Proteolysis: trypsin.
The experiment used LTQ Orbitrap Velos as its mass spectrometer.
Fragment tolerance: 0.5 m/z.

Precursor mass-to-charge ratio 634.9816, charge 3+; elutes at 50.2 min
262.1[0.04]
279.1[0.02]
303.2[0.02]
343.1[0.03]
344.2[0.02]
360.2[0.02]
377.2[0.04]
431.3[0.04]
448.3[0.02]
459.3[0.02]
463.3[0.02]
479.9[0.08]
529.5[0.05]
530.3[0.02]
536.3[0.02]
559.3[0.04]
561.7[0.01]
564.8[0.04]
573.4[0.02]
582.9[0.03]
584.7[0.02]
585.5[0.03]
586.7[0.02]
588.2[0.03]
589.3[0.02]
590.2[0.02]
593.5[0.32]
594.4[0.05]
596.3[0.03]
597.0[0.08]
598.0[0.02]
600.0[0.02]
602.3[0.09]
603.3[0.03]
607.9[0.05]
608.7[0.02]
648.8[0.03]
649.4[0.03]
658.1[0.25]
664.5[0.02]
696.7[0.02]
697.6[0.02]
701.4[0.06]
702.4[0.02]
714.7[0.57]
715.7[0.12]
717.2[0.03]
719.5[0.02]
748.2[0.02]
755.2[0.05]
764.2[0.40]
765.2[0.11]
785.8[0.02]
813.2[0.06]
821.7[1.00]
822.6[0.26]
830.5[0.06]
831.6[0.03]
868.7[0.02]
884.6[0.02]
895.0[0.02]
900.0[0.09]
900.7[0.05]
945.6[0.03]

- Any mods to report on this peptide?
  Yes, as follows: oxidation on M2.

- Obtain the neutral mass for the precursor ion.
  That works out to 1901.923 Da: (m/z − 1.00728) × 3.

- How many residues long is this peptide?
  Number of residues: 18.

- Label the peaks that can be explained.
  * 431.3 = y4+
* 559.3 = y5+ +Q
* 701.4 = y7+ +AA
* 830.5 = y8+ +E
* 479.9 = y9++ +K
* 529.5 = y10++ +V
* 564.8 = y11++ +A
* 593.5 = y12++ +G
* 658.1 = y13++ +E
* 714.7 = y14++ +L
* 764.2 = y15++ +V
* 821.7 = y16++ +D
* 895.0 = y17++ +M[Oxidation]
* 597.0 = y17+++
* 262.1 = b2+ +NM[Oxidation]
* 377.2 = b3+ +D
* 945.6 = b9+
* 702.4 = y7+ M+1
* 831.6 = y8+ M+1

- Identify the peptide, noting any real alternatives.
  NM[Oxidation]DVLEGAVKEAAQQGAR
Posterior probability: 99%

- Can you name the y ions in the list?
  y4, y5, y7, y8, y9, y10, y11, y12, y13, y14, y15, y16 and y17.